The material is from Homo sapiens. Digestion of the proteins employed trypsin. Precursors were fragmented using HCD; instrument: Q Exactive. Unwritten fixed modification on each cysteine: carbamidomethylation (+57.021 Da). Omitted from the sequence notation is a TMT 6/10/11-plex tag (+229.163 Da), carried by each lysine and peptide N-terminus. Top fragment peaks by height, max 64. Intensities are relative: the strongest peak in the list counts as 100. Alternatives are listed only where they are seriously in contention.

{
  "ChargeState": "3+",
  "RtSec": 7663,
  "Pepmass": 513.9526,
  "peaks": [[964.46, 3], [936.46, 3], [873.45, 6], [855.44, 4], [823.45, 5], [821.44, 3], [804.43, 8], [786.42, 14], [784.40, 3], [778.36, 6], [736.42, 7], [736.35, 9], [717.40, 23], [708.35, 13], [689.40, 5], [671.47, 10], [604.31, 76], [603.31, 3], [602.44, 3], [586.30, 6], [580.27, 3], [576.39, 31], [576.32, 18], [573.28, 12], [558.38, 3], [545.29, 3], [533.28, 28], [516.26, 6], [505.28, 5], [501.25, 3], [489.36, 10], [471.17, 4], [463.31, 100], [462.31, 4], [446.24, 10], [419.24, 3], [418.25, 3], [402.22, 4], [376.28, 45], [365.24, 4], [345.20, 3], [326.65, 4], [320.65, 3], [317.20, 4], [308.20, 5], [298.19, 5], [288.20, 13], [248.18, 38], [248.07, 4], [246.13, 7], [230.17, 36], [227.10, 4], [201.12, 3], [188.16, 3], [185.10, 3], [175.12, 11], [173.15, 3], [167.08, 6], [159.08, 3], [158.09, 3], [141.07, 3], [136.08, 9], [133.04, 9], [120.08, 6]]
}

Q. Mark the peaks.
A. 376.28 y1, 463.31 y2, 576.39 y3, 736.42 y4, 823.45 y5, 317.20 b1, 446.24 b2, 533.28 b3, 604.31 b4, 717.40 b5, 804.43 b6, 964.46 b7, 558.38 y3-18, 586.30 b4-18, 786.42 b6-18, 418.25 a2, 505.28 a3, 576.32 a4, 689.40 a5, 936.46 a7, 141.07 int. SA-18, 159.08 int. SA, 201.12 int. LS, 248.07 int. SC, 133.04 imm(C(cam)), 230.17 cleaved tag

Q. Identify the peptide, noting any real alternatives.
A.
1) SESALSCLSK (0.99)

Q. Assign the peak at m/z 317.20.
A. m/z 317.20 represents b1, namely the first residue (S), charge 1+.